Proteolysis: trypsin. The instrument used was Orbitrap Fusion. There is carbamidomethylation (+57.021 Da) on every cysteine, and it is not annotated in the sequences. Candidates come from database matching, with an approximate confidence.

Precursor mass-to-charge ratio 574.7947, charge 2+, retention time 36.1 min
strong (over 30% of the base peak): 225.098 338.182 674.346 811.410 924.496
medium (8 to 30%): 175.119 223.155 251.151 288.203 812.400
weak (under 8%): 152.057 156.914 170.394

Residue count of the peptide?
Number of residues: 10.

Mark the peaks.
175.119 is y1, 223.155 is internal HL-CO, 225.098 is b2, 251.151 is internal HL, 288.203 is y2, 338.182 is b3, 674.346 is y6, 811.410 is y7, 924.496 is y8

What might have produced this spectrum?
- SHLHGAEELR - 99%